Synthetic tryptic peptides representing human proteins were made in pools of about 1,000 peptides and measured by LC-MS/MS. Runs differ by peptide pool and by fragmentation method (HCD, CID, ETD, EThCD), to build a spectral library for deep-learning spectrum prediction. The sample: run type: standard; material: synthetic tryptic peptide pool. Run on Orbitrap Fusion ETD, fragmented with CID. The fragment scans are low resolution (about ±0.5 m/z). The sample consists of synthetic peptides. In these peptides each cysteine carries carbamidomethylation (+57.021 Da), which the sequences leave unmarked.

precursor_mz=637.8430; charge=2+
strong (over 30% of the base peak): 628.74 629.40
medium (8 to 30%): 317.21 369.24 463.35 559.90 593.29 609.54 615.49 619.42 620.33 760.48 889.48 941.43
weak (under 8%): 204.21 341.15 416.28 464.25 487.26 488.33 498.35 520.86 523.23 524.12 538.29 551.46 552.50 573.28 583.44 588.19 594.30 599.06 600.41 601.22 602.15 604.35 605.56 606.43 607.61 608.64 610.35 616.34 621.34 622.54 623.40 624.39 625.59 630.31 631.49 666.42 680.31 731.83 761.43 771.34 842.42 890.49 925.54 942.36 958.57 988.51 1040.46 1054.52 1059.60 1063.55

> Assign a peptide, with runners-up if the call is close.
- QSAVECIAVLGK, high

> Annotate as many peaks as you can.
y2 = 204.21, y3 = 317.21, y4 = 416.28, y6 = 600.41, y7 = 760.48, y8 = 889.48, y9 = 988.51, y10 = 1059.60, b9 = 958.57, y6-NH3 = 583.44, b4-NH3 = 369.24, b5-NH3 = 498.35, b7-NH3 = 771.34, b8-NH3 = 842.42, b9-NH3 = 941.43, b10-NH3 = 1054.52, precursor-H2O++ = 628.74, y7 13C = 761.43, y8 13C = 890.49, b9-NH3 13C = 942.36

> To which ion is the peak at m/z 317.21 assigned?
The signal at m/z 317.21 corresponds to y3, namely the last 3 residues (LGK), charge 1+.

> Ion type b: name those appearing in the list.
b9.

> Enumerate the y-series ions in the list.
y2, y3, y4, y6, y7, y8, y9 and y10.